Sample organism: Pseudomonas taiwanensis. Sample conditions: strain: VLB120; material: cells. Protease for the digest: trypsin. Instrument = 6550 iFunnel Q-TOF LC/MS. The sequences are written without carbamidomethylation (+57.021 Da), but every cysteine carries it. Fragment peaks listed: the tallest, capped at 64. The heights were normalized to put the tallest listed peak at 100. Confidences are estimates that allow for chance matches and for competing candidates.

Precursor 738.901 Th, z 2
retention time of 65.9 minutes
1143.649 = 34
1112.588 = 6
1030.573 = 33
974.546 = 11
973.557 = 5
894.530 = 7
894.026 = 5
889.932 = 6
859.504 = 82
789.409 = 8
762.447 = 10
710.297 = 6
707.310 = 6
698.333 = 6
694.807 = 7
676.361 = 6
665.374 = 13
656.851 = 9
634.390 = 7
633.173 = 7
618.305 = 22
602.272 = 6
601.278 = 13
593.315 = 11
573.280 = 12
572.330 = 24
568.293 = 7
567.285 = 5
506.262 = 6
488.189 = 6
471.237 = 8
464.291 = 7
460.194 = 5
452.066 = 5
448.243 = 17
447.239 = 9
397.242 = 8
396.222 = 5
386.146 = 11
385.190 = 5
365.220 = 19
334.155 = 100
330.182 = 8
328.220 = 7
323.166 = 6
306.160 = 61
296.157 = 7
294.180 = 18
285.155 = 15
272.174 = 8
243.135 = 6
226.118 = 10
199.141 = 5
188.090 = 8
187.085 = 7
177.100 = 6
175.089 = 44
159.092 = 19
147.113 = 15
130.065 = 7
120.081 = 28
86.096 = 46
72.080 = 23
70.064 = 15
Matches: {"FWLGNPGAGLVAFK": "firm"}
Mods: none
Molecular formula: C73H105N17O16
Theoretical neutral mass: 1475.7925 Da
Share of listed intensity explained: 69%
Bond coverage: 11 of 13
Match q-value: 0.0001
Protein: WG repeat-containing protein (HU747_22585, A0ABR6VDZ6)
Species: Pseudomonas taiwanensis
Measured neutral mass: 1475.787 Da
Order taken from the database: G7-A8, G9-L10
Fragment ions:
1143.649 = 34 y12
1112.588 = 6 b11
1030.573 = 33 y11
974.546 = 11 unknown
973.557 = 5 y10
894.530 = 7 unknown
894.026 = 5 unknown
889.932 = 6 unknown
859.504 = 82 y9
789.409 = 8 unknown
762.447 = 10 y8
710.297 = 6 unknown
707.310 = 6 unknown
698.333 = 6 b6-NH3
694.807 = 7 unknown
676.361 = 6 unknown
665.374 = 13 y13^2+
656.851 = 9 y13-NH3^2+
634.390 = 7 y6
633.173 = 7 unknown
618.305 = 22 b5
602.272 = 6 unknown
601.278 = 13 b5-NH3
593.315 = 11 unknown
573.280 = 12 unknown
572.330 = 24 y12^2+
568.293 = 7 unknown
567.285 = 5 unknown
506.262 = 6 unknown
488.189 = 6 unknown
471.237 = 8 internal WLGN
464.291 = 7 y4
460.194 = 5 unknown
452.066 = 5 unknown
448.243 = 17 unknown
447.239 = 9 b3
397.242 = 8 unknown
396.222 = 5 internal PGAGL
386.146 = 11 unknown
385.190 = 5 unknown
365.220 = 19 y3
334.155 = 100 b2
330.182 = 8 unknown
328.220 = 7 unknown
323.166 = 6 unknown
306.160 = 61 a2
296.157 = 7 unknown
294.180 = 18 y2
285.155 = 15 internal LGN
272.174 = 8 unknown
243.135 = 6 unknown
226.118 = 10 internal PGA
199.141 = 5 unknown
188.090 = 8 unknown
187.085 = 7 unknown
177.100 = 6 unknown
175.089 = 44 unknown
159.092 = 19 imm(W)
147.113 = 15 y1
130.065 = 7 unknown
120.081 = 28 imm(F)
86.096 = 46 imm(L/I)
72.080 = 23 imm(V)
70.064 = 15 imm(P)